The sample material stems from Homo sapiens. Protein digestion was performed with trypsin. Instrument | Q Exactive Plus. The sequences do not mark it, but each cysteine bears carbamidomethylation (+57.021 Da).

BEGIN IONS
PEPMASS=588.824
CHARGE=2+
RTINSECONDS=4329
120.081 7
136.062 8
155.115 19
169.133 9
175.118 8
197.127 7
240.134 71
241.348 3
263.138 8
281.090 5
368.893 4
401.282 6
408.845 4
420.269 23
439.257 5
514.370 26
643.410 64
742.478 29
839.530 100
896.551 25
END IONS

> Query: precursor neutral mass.
Neutral mass: 1175.633 Da; formula: (m/z − 1.00728) × 2.

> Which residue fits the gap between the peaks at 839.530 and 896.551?
Difference 57.021, in line with glycine (G) (residue mass 57.021).

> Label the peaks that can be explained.
y1+ +R (175.118), y3+ +LL (401.282), y4+ +L (514.370), y5+ +E (643.410), y6+ +V (742.478), y7+ +P (839.530), y7++ (420.269), y8+ +G (896.551), b2+ +S[Phospho]L (281.090), b3-H3PO4+ (240.134), int PV-CO (169.133), int PV (197.127)

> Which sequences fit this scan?
  S[Phospho]LGPVELLLR	very high

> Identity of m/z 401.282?
m/z 401.282, ion y3+, the last 3 residues (LLR), charge 1+.